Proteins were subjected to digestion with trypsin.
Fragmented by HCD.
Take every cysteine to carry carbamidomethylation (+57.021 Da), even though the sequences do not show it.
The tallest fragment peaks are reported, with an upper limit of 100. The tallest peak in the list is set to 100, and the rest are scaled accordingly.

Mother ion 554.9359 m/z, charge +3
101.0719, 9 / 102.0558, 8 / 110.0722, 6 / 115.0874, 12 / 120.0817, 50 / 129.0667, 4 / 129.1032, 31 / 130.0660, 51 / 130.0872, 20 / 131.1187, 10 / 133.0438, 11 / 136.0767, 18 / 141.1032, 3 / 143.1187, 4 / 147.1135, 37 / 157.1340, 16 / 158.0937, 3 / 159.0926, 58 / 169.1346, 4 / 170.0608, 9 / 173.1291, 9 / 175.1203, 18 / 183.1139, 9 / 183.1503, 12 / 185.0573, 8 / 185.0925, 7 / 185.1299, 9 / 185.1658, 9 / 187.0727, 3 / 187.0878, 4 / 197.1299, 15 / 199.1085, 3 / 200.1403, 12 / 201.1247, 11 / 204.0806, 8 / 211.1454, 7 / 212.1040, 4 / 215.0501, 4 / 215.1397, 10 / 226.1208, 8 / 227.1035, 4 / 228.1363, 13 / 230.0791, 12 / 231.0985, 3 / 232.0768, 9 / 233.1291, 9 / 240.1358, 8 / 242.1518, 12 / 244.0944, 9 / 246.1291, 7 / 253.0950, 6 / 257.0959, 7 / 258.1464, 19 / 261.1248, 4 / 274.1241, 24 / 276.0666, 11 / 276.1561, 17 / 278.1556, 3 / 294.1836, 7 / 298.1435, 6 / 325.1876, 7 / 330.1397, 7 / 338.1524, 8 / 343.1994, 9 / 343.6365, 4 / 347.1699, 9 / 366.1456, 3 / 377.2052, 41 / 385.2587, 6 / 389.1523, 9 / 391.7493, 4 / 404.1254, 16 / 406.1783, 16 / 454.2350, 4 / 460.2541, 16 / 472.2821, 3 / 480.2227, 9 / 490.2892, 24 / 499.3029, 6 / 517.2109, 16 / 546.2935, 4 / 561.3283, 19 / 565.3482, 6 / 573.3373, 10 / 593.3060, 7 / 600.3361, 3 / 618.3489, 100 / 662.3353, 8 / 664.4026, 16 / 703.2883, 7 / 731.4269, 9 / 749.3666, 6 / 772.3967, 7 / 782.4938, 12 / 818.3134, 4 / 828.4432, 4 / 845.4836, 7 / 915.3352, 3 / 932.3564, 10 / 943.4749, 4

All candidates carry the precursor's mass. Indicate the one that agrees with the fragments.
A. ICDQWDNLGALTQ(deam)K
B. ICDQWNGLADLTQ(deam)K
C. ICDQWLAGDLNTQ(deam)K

A
Looking at matched b and y ions, we get 14 for A, 8 for B and 8 for C.

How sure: near certain
Fragment ions: 101.07 = immonium Q, 129.07 = int(GA), 129.10 = y1-H2O, 130.07 = y2-NH3++, 130.09 = y1-NH3, 133.04 = immonium C(cam), 147.11 = y1, 157.13 = int(AL-CO), 159.09 = immonium W, 185.13 = int(AL), 197.13 = int(LT-H2O), 200.14 = int(NL-CO), 215.14 = int(LT), 228.14 = int(NL), 230.08 = int(DN), 231.10 = int(TQ(deam)), 242.15 = int(LGA), 244.09 = int(DQ), 246.13 = a2, 258.15 = y2-H2O, 274.12 = b2, 276.07 = int(CD), 276.16 = y2, 343.20 = int(GALT), 377.21 = y3, 389.15 = b3, 404.13 = int(CDQ), 472.28 = y4-H2O, 490.29 = y4, 517.21 = b4, 561.33 = y5, 600.34 = y6-H2O, 618.35 = y6, 703.29 = b5, 731.43 = y7, 818.31 = b6, 828.44 = y8-NH3, 845.48 = y8, 915.34 = b7-NH3, 932.36 = b7, 943.47 = y9-NH3